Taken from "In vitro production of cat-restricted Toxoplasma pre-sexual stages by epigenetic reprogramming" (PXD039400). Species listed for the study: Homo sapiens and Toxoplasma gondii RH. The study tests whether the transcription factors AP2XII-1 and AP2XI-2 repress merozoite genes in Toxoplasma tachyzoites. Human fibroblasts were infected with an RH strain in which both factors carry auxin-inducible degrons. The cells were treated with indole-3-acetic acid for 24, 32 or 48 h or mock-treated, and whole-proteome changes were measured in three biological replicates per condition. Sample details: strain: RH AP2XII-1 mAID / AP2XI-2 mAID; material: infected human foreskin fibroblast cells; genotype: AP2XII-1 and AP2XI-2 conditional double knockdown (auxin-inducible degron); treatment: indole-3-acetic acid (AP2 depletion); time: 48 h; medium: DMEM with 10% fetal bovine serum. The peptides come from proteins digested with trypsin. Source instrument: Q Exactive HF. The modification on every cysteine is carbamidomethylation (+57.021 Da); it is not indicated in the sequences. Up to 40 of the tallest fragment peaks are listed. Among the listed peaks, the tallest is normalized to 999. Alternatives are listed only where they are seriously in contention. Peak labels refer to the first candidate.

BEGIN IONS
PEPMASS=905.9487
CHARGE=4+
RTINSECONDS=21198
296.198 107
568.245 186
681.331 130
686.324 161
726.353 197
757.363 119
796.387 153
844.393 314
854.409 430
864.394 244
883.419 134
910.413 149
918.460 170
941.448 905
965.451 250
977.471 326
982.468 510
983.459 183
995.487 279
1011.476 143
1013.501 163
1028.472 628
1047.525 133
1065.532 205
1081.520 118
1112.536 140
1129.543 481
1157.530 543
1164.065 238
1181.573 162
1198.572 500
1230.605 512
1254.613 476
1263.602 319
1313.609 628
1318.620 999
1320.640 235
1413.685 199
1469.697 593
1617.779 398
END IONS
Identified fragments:
internal-PVV: 296.198
y(6): 686.324
y(15)-H2O 2+: 726.353
y(7): 757.363
y(8): 844.393
y(9): 941.448
y(19) 2+: 977.471
y(10): 1028.472
y(11): 1157.530
y(23) 2+: 1198.572
y(13): 1313.609
y(15): 1469.697
Proposed peptide: AEATPVVLDSLEAWNALSHFGVGVESPSASTHADR
Estimated confidence: probable, 90%
Other contenders: none found
Calculated monoisotopic mass: 3619.7543 Da | Precursor mass error: +3.1 ppm | Bond coverage: 10 of 34 | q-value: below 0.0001 | Protein: Uncharacterized protein (BN1205_081940, V4ZJ32) | Precursor neutral mass: 3619.766 Da | Order not shown by the fragments: A1-E12, A13-A16, L17-F20, G21-V22, G23-V24, S30-R35